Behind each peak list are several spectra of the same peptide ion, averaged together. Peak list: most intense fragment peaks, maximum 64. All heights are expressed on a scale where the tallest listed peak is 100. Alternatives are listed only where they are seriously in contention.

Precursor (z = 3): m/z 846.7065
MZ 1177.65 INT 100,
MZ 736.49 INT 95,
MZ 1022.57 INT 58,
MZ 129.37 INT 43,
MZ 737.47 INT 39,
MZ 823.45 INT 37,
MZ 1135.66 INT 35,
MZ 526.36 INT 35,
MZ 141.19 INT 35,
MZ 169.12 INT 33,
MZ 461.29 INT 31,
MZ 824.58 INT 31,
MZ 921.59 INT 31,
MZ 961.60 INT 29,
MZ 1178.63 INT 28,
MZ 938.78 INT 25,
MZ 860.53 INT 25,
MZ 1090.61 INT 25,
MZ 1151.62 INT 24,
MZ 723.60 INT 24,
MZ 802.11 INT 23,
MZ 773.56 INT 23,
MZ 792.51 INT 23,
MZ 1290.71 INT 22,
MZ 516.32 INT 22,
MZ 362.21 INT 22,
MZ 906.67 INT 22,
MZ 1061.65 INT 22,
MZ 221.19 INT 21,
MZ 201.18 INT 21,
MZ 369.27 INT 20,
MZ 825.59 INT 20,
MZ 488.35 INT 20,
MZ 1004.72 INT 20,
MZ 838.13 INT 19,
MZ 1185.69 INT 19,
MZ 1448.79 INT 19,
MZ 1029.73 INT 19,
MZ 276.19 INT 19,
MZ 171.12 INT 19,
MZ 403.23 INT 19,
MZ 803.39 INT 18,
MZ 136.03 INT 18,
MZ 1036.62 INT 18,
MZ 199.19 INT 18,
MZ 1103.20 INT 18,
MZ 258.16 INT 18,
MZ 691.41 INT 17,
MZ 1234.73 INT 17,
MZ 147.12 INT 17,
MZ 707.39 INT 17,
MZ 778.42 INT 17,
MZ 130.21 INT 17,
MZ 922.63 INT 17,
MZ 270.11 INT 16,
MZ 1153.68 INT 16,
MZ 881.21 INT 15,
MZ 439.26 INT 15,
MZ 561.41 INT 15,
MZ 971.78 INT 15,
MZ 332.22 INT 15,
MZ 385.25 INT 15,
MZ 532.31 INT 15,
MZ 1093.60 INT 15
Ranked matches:
* APTFDMDLSDFM[Oxidation]DDGKPISYEK [99%]
Molecular formula: C111H164N24O40S2; Calculated mass: 2537.0978 Da; Bond coverage: 17 of 21
Marked peaks:
* 736.49 = y6
* 737.47 = y6 M+1
* 823.45 = y21^3
* 526.36 = y4
* 141.19 = a2
* 169.12 = b2
* 461.29 = y8^2
* 921.59 = y8
* 938.78 = y16^2
* 1151.62 = y10
* 723.60 = y12^2
* 1061.65 = y18^2
* 838.13 = b15^2
* 1185.69 = y20^2
* 276.19 = y2
* 136.03 = immonium Y
* 1036.62 = y9
* 147.12 = y1
* 778.42 = b7
* 922.63 = y8 M+1
* 270.11 = b3
* 881.21 = y15^2
* 439.26 = y3
* 332.22 = b6^2
* 532.31 = b5
* 1093.60 = b10

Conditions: Species: Zea mays. Fragmentation was done with HCD. Expect fragment mass errors of up to 0.5 m/z.